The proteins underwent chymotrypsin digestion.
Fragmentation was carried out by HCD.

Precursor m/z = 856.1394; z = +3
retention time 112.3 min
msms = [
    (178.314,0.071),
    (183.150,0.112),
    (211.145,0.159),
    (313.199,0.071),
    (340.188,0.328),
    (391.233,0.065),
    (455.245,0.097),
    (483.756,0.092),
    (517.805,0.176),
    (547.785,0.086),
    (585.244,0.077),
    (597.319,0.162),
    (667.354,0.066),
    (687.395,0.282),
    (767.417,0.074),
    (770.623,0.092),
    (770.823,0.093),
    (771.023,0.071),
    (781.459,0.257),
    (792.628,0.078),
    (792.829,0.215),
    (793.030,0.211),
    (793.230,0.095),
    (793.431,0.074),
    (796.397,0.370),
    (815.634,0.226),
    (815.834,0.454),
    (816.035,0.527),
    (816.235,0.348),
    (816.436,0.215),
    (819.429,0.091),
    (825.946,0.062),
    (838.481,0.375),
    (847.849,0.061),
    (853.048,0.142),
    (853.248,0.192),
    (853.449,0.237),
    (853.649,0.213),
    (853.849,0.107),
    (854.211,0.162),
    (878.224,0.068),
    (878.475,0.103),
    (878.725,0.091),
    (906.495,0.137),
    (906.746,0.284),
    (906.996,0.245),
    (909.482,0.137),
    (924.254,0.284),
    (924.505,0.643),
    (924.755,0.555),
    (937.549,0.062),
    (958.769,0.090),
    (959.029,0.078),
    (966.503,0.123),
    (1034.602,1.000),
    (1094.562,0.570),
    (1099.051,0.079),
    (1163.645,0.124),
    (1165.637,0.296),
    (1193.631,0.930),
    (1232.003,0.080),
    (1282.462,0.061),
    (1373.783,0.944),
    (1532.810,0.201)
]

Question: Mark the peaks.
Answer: y7 781.459; y7(2+) 391.233; y8 838.481; y9 937.549; y10 1034.602; y10(2+) 517.805; y11 1163.645; y13 1373.783; y13(2+) 687.395; b3 313.199; b7 667.354; b8 796.397; b9 909.482; b9(2+) 455.245; b10 966.503; b10(2+) 483.756; b11 1094.562; b11(2+) 547.785; b12 1193.631; b12(2+) 597.319; b15 1532.810; a12 1165.637; internal-PL-28 183.150; internal-PL 211.145; internal-PLE 340.188

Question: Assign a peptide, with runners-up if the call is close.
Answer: RGVPEGAELGQVPLEPVGPPERGLL
Probability: 99%
Competing matches: none close

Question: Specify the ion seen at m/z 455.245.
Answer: For m/z 455.245, the assignment is b9(2+): the first 9 residues (RGVPEGAEL), charge 2+.

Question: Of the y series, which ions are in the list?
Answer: y7, y8, y9, y10, y11 and y13.

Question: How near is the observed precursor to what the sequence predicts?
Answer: Calculated m/z: 856.1378; error: +1.9 ppm.

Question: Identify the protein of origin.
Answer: von Willebrand factor A domain-containing protein 7 (VWA7, Q9Y334), residues 659 to 683.